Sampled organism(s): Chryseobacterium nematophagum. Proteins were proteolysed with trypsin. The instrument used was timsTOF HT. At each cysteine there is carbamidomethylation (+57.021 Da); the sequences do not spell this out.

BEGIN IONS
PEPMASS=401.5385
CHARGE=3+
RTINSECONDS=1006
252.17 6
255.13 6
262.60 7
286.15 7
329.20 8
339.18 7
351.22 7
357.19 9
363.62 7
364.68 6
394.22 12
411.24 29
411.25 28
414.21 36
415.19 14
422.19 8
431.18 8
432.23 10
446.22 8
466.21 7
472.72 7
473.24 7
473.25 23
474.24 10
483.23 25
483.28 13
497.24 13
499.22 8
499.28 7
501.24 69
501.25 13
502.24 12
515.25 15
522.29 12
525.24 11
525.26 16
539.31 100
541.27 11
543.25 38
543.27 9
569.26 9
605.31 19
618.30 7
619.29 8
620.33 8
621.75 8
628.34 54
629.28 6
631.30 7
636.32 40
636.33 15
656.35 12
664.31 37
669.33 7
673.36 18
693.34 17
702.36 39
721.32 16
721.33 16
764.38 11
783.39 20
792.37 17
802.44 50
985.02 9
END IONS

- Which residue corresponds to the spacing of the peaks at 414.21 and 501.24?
  It works out to 87.03, which fits serine (S) (residue mass 87.03).

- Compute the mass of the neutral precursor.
  1201.594 Da, the result of (m/z minus 1.00728) times 3.

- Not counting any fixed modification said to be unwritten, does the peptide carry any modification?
  None to report.

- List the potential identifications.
  - REAGSYGAHVR - 0.99

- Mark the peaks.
  - y3+, 411.24
- y5+, 539.31
- y6+, 702.36
- b2+, 286.15
- b3+, 357.19
- b4+, 414.21
- b5+, 501.24
- b6+, 664.31
- b7+, 721.33
- b8+, 792.37
- y3-NH3+, 394.22
- y5-NH3+, 522.29
- b3-H2O+, 339.18
- b5-H2O+, 483.23
- a3+, 329.20
- a5+, 473.25